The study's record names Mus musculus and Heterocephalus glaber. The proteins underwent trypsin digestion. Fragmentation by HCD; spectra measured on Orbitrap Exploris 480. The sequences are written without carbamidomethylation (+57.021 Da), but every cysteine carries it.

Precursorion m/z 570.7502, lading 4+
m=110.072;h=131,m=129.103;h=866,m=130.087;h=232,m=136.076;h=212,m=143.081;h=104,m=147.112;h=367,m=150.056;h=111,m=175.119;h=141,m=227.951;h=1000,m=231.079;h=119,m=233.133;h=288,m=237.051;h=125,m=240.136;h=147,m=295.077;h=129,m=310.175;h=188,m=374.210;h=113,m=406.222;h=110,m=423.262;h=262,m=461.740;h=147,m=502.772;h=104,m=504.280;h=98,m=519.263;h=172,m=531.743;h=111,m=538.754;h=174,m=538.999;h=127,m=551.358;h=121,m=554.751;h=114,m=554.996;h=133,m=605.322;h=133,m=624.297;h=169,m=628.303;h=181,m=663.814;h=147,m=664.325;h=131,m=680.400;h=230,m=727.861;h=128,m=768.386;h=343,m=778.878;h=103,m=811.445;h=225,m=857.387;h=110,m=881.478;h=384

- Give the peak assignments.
  y1+ +K 147.112, y2+ +Y 310.175, y3+ +L 423.262, y4+ +K 551.358, y5+ +E 680.400, y6+ +M 811.445, y6++ 406.222, y10++ 628.303, y11++ +A 663.814, y12++ +K 727.861, y13+++ +T 519.263, y16+++ +GEE 624.297, b2+ +M[Oxidation]M[Oxidation] 295.077, y1-H2O+ 129.103, y1-NH3+ 130.087, y7-H2O++ 461.740, b2-CH4SO+ 231.079, prec-CH4SO++++ 554.751, immonium Y 136.076, prec-CH4SO++++ isotope 554.996

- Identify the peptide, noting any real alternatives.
  - M[Oxidation]M[Oxidation]DGEETKAAEDEMEKLYK: 99%